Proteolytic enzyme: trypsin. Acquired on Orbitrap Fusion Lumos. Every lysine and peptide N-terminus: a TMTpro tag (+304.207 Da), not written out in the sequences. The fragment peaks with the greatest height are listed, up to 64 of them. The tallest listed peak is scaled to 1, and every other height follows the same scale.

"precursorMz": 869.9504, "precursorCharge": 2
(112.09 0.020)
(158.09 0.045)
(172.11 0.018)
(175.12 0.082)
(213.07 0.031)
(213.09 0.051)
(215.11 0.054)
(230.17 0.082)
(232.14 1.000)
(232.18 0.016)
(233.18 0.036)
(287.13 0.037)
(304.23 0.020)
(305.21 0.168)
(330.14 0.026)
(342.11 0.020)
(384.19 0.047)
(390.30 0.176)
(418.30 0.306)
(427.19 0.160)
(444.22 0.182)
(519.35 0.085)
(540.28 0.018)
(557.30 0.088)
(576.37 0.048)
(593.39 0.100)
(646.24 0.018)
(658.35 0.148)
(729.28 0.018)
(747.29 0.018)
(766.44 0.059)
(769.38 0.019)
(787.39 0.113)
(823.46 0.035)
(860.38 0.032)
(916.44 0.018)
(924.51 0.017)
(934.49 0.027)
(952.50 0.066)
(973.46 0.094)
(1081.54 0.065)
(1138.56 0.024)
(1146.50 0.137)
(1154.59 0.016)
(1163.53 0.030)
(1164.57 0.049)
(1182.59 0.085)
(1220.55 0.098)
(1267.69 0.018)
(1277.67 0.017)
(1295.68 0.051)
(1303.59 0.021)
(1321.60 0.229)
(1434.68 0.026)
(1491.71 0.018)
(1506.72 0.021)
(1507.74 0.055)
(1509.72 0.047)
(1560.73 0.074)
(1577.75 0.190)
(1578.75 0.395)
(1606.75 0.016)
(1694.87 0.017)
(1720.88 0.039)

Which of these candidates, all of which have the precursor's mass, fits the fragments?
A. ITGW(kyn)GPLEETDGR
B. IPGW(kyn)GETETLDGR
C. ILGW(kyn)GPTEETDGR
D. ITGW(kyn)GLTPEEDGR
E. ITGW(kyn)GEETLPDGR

E
How many b and y ions match? 13 for A, 5 for B, 5 for C, 13 for D and 20 for E.

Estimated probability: 90%
Peak assignments:
112.09: imm(R-NH3)
158.09: y1-NH3
175.12: y1
213.09: PD internal
215.11: y2-NH3
232.14: y2
305.21: tag ion
330.14: y3-NH3
390.30: a1
418.30: b1
427.19: y4-NH3
444.22: y4
519.35: b2
540.28: y5-NH3
557.30: y5
576.37: b3
658.35: y6
766.44: b4
769.38: y7-H2O
787.39: y7
823.46: b5
916.44: y8
924.51: a6
934.49: b6-H2O
952.50: b6
973.46: y9
1081.54: b7
1146.50: y10-NH3
1154.59: a8
1163.53: y10
1164.57: b8-H2O
1182.59: b8
1220.55: y11
1267.69: a9
1277.67: b9-H2O
1295.68: b9
1303.59: y12-H2O
1321.60: y12